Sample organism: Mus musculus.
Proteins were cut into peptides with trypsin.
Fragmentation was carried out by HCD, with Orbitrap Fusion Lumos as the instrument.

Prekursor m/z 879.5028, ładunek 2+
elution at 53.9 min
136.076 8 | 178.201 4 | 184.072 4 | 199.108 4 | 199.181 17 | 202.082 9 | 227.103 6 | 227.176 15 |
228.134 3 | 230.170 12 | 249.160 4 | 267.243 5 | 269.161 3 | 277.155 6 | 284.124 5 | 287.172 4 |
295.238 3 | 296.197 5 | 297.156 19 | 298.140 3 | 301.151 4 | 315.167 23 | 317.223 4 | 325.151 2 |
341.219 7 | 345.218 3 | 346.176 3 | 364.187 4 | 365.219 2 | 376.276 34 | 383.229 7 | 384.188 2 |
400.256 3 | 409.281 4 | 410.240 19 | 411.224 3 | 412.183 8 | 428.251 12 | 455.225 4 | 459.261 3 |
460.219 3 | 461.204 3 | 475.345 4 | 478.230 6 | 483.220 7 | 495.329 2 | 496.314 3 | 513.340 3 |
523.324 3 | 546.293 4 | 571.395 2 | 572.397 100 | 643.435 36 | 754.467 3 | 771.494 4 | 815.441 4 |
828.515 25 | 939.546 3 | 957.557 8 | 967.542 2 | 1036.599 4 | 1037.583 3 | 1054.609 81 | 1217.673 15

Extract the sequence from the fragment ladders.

At charge 2+, a precursor m/z of 879.5028 gives a neutral mass of 1756.991 Da.

Here is the y series, read from the C-terminus and starting from water plus a proton (19.018):
y1 376.276: +357.258 = K(+229.16)
y2 475.345: +99.069 = V
y3 572.397: +97.052 = P
y4 643.435: +71.038 = A
y5 771.494: +128.059 = Q
y6 828.515: +57.021 = G
y7 957.557: +129.042 = E
y8 1054.609: +97.052 = P
y9 1217.673: +163.064 = Y
Gap between the last y ion and the whole peptide (MH+): 540.33 = residues left unassigned

Reading the b ions from the N-terminus, with a proton (1.007) as the start:
b2 227.176: +226.169 = maybe L/I + L/I
b3 341.219: +114.043 = N
b4 428.251: +87.032 = S

Across the two ladders, b 428.251 to the complement of y 1217.673: 113.08 = L/I

Putting the steps together: [226.169 Da]NSLYPEGQAPVK(tmt). This is not a full sequence. I and L are not distinguished.

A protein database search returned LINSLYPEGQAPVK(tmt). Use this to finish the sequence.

LI weighs 226.168, for the gap of 226.169.
The peptide's calculated mass is 1756.993 Da.

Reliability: very strong, 99%
Assigned peaks: y3 = 572.397, y8 = 1054.609, y4 = 643.435, y1 = 376.276, y6 = 828.515, int(INS) = 315.167, b4-H2O = 410.240, int(QAP) = 297.156, a2 = 199.181, y9 = 1217.673, b2 = 227.176, cleaved tag = 230.170, b4 = 428.251, int(NS) = 202.082, y7 = 957.557, int(PEGQ) = 412.183, imm(Y) = 136.076, b3 = 341.219, int(PEGQA) = 483.220, int(PE) = 227.103, int(LY) = 277.155, int(NSLY) = 478.230, int(PEG) = 284.124, y8-H2O = 1036.599, y2 = 475.345, int(SLY) = 364.187, y5 = 771.494, int(LY-CO) = 249.160, int(NS-H2O) = 184.072, int(PE-CO) = 199.108, int(IN) = 228.134, y8-NH3 = 1037.583, int(SLY-H2O) = 346.176, b4-NH3 = 411.224, y5-NH3 = 754.467, a4 = 400.256, b5-H2O = 523.324, y7-H2O = 939.546